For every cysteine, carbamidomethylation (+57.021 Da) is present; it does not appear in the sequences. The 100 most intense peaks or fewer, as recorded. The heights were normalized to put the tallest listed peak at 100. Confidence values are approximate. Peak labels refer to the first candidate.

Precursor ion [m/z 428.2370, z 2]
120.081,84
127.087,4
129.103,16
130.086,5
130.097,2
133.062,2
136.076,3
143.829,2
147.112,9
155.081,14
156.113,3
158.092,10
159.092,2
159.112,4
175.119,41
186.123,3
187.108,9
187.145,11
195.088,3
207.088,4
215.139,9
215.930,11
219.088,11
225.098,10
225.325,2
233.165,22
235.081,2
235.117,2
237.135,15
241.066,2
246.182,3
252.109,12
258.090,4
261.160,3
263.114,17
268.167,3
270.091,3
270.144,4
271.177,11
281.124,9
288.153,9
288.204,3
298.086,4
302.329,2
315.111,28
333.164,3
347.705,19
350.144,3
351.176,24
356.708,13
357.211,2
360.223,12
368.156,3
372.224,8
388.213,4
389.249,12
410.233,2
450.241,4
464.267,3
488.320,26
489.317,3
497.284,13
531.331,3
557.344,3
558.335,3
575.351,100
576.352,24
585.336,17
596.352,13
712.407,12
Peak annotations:
158.092 → y1-NH3
175.119 → y1
263.114 → b2-H2O
270.144 → internal SVT-H2O
271.177 → y2-NH3
281.124 → b2
288.153 → internal SVT
288.204 → y2
347.705 → y6-H2O 2+
350.144 → b3-H2O
356.708 → y6 2+
357.211 → y6 2+ isotope
368.156 → b3
372.224 → y3-NH3
389.249 → y3
488.320 → y4
557.344 → y5-H2O
575.351 → y5
576.352 → y5 isotope
712.407 → y6
Proposed peptides:
* (+42.01)-THSVTLR (99%)
PTMs: acetylation on the N-terminus
Elemental formula: C36H62N12O12
Bonds covered: 6 of 6
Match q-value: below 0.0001
Precursor neutral mass: 854.459 Da
Order taken from the database: none

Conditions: The sample derives from Mus musculus. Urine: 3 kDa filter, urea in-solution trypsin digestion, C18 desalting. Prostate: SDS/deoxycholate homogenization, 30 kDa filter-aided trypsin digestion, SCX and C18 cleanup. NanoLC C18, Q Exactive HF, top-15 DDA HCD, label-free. Experimental condition: material: prostate; treatment: untreated; time: 8 weeks. Proteins were digested with trypsin. Fragmentation by HCD.